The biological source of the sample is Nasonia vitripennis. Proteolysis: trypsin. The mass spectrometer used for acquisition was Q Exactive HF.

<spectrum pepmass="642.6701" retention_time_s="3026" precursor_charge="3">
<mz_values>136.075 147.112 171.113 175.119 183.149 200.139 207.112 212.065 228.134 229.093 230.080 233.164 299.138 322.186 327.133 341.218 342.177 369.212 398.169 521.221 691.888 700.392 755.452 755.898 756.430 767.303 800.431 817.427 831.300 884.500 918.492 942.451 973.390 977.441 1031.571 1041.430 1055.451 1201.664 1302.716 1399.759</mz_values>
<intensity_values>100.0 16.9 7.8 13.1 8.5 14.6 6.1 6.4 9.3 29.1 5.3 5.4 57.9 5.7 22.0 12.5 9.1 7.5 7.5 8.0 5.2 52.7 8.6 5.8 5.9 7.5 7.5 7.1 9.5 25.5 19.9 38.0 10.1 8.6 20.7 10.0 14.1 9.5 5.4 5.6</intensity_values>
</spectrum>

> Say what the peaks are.
y1 147.112
y8 918.492
y9 1031.571
y11 1201.664
y12 1302.716
y13 1399.759
y13 2+ 700.392
y15 2+ 800.431
b2 327.133
b3 398.169
y2-H2O 200.139
y14-H2O 2+ 755.898
a2 299.138
int. GI 171.113
int. PTGI 369.212
immonium Y 136.075

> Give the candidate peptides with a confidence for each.
YYAEPTGIITNDKELAK
Assignment confidence: 0.99

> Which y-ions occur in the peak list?
y1, y8, y9, y11, y12, y13 and y15.

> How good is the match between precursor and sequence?
The calculated value is m/z 642.6667, and the resulting error is +5.3 ppm.